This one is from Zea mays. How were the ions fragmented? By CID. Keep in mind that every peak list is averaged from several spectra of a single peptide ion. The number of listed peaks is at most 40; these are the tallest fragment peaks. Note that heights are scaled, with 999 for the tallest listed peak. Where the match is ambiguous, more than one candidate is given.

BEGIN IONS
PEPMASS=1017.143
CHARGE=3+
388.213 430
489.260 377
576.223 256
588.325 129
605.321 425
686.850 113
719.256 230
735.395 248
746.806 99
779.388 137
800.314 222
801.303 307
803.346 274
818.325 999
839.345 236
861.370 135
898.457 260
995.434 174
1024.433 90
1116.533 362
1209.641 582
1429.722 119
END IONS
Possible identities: {"MDATANDVPSEFDVQGYPTLYFVTPSGK": 0.90}
PTMs: none; Formula: C137H201N31O46S; Theoretical neutral mass: 3048.4063 Da; Bonds covered: 11 of 27; From protein: Protein disulfide-isomerase (PDI, P52588); Position in protein: 436-463; Protein's organism: Zea mays; Order taken from the database: M1-D7, P9-V14, P18-L20, P25-K28
Matched peaks:
  388.213 y4
  489.260 y5
  576.223 internal PSEFD
  588.325 y6
  605.321 y11 2+
  686.850 y12 2+
  719.256 b7
  735.395 y7
  779.388 y14 2+
  800.314 b8-H2O
  801.303 b8-NH3
  818.325 b8
  898.457 y8
  1116.533 y20 2+
  1209.641 y11
  1429.722 y13